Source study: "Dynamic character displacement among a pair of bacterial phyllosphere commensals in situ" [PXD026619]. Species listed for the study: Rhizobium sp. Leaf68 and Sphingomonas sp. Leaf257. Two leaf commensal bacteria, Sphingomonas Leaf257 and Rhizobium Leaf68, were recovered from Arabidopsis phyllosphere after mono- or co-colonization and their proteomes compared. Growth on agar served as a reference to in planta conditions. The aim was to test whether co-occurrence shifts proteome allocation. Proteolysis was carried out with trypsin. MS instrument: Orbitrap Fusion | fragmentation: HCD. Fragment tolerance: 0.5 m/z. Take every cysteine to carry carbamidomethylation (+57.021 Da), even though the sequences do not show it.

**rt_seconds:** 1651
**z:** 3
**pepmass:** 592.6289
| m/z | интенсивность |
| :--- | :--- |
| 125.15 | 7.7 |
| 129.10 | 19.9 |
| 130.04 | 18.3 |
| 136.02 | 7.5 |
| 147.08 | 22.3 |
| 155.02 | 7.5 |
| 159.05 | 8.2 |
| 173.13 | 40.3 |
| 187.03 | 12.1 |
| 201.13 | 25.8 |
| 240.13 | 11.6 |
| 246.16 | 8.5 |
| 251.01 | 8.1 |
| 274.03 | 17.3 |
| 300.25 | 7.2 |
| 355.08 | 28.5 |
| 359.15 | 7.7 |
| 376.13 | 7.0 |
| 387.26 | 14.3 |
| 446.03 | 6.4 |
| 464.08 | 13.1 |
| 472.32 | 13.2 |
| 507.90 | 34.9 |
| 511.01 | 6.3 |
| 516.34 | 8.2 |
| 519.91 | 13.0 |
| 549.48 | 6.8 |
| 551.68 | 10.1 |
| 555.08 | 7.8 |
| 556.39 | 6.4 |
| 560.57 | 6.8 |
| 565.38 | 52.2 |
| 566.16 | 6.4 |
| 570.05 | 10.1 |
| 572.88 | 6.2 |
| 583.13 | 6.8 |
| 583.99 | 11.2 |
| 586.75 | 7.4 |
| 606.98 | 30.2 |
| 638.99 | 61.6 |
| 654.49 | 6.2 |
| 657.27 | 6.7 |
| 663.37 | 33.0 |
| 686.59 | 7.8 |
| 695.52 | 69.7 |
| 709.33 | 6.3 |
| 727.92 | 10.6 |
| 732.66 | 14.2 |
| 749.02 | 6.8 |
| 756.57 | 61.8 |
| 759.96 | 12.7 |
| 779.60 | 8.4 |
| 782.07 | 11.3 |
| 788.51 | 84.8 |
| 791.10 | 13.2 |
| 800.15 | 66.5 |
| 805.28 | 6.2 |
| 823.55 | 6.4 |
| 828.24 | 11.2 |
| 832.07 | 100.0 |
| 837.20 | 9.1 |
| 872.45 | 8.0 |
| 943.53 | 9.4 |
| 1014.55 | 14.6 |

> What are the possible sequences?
{"LSGELM(+15.99)DAANNRGNAVK": "confident, 99%"}

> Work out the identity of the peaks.
y1	147.08
y2	246.16
y3++	159.05
y8	872.45
y9	943.53
y10	1014.55
y10++	507.90
y11++	565.38
y12++	638.99
y13++	695.52
y14++	759.96
y15++	788.51
y16++	832.07
y16+++	555.08
b2	201.13
b4	387.26
y1-H2O	129.10
y3-NH3	300.25
y11-H2O++	556.39
y15-H2O++	779.60
b3-H2O	240.13
a2	173.13
y13+++ or y9-NH3++	464.08
y9++ or a5	472.32
prec-H2O+++	586.75

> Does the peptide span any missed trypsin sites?
1 found, after R12.

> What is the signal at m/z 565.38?
The signal at m/z 565.38 corresponds to y11++, namely the last 11 residues (DAANNRGNAVK), charge 2+.

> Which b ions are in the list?
b2 and b4.

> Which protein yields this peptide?
30S ribosomal protein S7 (rpsG, A0ABU5LVV9, Sphingomonas sanguinis), residues 120 to 136.